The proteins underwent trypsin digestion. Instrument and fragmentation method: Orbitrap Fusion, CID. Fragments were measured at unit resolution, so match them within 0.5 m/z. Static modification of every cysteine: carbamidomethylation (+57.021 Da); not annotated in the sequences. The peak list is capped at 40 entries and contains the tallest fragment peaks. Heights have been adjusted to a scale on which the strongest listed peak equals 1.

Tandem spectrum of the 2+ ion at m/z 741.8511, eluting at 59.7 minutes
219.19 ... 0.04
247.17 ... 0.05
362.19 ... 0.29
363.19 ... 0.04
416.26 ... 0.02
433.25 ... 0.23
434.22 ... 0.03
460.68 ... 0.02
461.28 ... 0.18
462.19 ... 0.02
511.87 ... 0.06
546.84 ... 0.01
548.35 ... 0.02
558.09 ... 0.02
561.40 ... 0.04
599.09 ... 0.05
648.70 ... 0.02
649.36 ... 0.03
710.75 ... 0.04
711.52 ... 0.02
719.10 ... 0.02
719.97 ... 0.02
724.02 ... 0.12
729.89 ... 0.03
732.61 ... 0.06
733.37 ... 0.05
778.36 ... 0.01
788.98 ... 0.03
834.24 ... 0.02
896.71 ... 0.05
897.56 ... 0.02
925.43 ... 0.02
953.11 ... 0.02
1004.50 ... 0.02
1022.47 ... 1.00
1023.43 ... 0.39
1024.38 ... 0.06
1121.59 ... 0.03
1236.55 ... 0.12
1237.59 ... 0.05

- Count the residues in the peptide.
  The peptide has 12 residues.

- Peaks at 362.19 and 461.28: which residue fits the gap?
  The spacing of 99.09 matches valine (V), whose residue mass is 99.07.

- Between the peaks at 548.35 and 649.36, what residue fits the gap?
  Delta = 101.01; match: threonine (T) (residue mass 101.05).

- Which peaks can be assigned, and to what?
    219.19 a2
  247.17 b2
  362.19 b3
  363.19 b3 isotope
  416.26 y3-NH3
  433.25 y3
  434.22 y3 isotope
  461.28 b4
  462.19 b4 isotope
  511.87 y8++
  548.35 y4
  561.40 y9++
  649.36 y5
  925.43 y7
  1004.50 y8-H2O
  1022.47 y8
  1023.43 y8 isotope
  1121.59 y9
  1236.55 y10
  1237.59 y10 isotope

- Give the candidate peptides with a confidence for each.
  FVDVPFETDEER, 99%

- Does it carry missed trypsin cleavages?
  No.

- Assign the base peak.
  The ion at m/z 1022.47 is y8, corresponding to the last 8 residues (PFETDEER), charge 1+.

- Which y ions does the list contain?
  y3, y4, y5, y7, y8, y9 and y10.